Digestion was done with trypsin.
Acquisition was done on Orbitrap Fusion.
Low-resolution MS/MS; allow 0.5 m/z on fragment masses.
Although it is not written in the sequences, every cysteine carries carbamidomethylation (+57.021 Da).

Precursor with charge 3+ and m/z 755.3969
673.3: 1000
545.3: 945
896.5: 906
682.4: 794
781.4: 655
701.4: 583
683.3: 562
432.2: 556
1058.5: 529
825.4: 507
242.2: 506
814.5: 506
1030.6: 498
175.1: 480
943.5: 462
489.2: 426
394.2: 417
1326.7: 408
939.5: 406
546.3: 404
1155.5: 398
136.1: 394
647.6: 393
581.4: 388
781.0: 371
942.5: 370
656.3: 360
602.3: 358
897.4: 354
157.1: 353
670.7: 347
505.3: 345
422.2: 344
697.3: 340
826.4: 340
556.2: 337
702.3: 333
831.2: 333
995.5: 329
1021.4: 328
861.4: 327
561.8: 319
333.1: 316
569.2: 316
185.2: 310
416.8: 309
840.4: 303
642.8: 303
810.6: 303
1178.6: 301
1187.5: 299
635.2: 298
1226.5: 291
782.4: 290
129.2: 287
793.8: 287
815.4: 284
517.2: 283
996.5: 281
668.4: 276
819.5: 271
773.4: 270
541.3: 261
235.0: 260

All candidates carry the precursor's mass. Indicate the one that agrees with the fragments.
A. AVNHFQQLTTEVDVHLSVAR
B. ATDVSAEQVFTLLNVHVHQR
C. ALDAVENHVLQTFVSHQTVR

The answer is AVNHFQQLTTEVDVHLSVAR, option A.

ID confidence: very strong, 99%
Annotation: 157.1 [y1-H2O+]; 175.1 [y1+]; 422.2 [b4+]; 432.2 [y4+]; 541.3 [a5+]; 545.3 [y5+]; 546.3 [y5+ iso1]; 569.2 [b5+]; 635.2 [b11++]; 682.4 [y6+]; 697.3 [b6+]; 781.4 [y7+]; 782.4 [y7+ iso1]; 825.4 [b7+]; 826.4 [b7+ iso1]; 896.5 [y8+]; 897.4 [y8+ iso1]; 995.5 [y9+]; 1326.7 [y12+]